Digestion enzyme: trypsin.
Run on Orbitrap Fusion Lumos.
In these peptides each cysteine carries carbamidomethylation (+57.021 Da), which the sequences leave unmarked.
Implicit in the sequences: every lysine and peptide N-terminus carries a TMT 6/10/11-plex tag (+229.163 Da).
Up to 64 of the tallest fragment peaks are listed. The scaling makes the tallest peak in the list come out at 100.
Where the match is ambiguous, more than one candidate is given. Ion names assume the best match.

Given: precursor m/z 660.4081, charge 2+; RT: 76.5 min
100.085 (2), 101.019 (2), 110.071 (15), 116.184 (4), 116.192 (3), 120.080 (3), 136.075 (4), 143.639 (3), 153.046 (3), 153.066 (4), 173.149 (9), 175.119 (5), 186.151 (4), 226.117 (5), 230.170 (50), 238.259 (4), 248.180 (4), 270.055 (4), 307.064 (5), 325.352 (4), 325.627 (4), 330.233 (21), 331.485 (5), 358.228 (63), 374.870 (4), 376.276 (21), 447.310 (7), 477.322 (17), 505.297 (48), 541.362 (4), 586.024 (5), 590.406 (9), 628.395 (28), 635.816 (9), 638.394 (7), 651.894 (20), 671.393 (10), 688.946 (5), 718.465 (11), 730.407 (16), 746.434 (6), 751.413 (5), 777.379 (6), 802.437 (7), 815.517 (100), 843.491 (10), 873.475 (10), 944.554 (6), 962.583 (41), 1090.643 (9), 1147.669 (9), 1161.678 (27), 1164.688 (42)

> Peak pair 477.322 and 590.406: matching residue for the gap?
The peaks are 113.084 apart, matching leucine or isoleucine (L/I) with residue mass 113.084.

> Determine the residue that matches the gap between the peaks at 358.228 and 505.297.
Peak-to-peak difference 147.069; matches phenylalanine (F), residue mass 147.068.

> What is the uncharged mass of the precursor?
(m/z − 1.00728) × 2 = 1318.802 Da.

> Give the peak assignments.
m/z 376.28: y1 +K
m/z 477.32: y2 +T
m/z 590.41: y3 +L
m/z 718.47: y4 +Q
m/z 815.52: y5 +P
m/z 962.58: y6 +F
m/z 358.23: b1 +Q
m/z 505.30: b2 +F
m/z 730.41: b4 +PQ
m/z 843.49: b5 +L
m/z 330.23: a1
m/z 651.89: prec-NH3^2+
m/z 226.12: int. PQ
m/z 120.08: immonium F
m/z 230.17: cleaved tag

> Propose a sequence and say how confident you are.
QFPQLTK, probability 99%

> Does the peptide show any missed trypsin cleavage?
No.